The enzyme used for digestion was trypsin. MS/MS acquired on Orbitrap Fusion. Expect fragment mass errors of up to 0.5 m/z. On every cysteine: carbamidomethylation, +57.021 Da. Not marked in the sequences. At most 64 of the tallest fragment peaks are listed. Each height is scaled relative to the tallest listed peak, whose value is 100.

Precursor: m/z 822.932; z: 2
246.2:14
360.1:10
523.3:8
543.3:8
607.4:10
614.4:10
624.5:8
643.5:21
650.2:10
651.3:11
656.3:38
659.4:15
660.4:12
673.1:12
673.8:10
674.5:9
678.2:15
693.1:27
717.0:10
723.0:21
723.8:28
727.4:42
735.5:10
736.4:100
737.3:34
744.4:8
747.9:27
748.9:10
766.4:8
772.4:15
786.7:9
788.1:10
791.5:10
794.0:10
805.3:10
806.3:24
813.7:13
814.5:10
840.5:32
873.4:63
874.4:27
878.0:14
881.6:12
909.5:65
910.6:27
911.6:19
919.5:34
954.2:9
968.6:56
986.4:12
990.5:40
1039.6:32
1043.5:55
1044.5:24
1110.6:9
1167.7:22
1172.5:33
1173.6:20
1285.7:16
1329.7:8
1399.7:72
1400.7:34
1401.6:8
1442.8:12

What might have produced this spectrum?
1. IFVIEGLHPMFDAR (0.99)

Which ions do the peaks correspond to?
246.2 → y2
736.4 → y6
873.4 → y7
986.4 → y8
1043.5 → y9
1172.5 → y10
1285.7 → y11
643.5 → y11++
693.1 → y12++
766.4 → y13++
360.1 → b3
659.4 → b6
772.4 → b7
909.5 → b8
1399.7 → b12
744.4 → a7
1442.8 → a13
737.3 → y6 iso1
874.4 → y7 iso1
910.6 → b8 iso1
1044.5 → y9 iso1
1173.6 → y10 iso1
1400.7 → b12 iso1

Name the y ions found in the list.
y2, y6, y7, y8, y9, y10, y11, y12 and y13.

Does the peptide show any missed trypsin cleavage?
No.

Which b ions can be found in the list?
b3, b6, b7, b8 and b12.